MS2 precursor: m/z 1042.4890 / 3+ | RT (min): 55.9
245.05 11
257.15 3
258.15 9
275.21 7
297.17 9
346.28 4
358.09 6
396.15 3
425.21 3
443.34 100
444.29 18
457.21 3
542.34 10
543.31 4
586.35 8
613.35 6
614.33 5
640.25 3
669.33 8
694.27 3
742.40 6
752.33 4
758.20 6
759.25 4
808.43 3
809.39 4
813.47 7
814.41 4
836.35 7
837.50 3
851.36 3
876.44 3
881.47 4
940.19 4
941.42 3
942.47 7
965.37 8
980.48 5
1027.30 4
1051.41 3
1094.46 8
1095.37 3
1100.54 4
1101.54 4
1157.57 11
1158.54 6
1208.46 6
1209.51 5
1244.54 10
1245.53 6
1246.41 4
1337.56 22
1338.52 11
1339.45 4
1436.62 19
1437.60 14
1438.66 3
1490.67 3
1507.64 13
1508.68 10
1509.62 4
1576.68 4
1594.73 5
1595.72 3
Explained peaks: 275.21 [y2 +QK], 346.28 [y3 +A], 443.34 [y4 +P], 542.34 [y5 +V], 613.35 [y6 +A], 742.40 [y7 +E], 813.47 [y8 +A], 942.47 [y9 +E], 1100.54 [y11 +GT], 1157.57 [y12 +G], 1244.54 [y13 +S], 245.05 [b2 +DE], 358.09 [b3 +I], 457.21 [b4 +V], 586.35 [b5 +E], 836.35 [b7 +IH], 965.37 [b8 +E], 1094.46 [b9 +E], 1208.46 [b10 +N], 1337.56 [b11 +E], 669.33 [b11²⁺], 1436.62 [b12 +V], 1507.64 [b13 +A], 1594.73 [b14 +S], 257.15 [y2-H2O], 258.15 [y2-NH3], 425.21 [y4-H2O], 1490.67 [b13-NH3], 1576.68 [b14-H2O], 808.43 [a7], 444.29 [y4 13C], 543.31 [y5 13C], 814.41 [y8 13C], 837.50 [b7 13C], 1095.37 [b9 13C], 1101.54 [y11 13C], 1158.54 [y12 13C], 1209.51 [b10 13C], 1245.53 [y13 13C], 1338.52 [b11 13C], 1437.60 [b12 13C], 1508.68 [b13 13C], 1595.72 [b14 13C]
Best hit: DEIVEIHEENEVASGTQSGGTEAEAVPAQK as its M+1 isotope [high, 90%]
Elemental formula: C129H206N36O54 | Theoretical neutral mass: 3123.4480 Da | Explained intensity: 83% | Bonds covered: 23 of 29 | Species: Homo sapiens | Precursor neutral mass: 3124.445 Da (M+1 peak) | Order not fixed by the main ion series: D1-E2, I6-H7, G15-Q17, G20-T21, Q29-K30

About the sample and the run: The sample analysed here came from Homo sapiens. The sample: clinical group: ovarian surgery patients. The digesting enzyme was trypsin. Instrument = Orbitrap Eclipse; fragmentation = HCD. The fragment scans are low resolution (about ±0.5 m/z).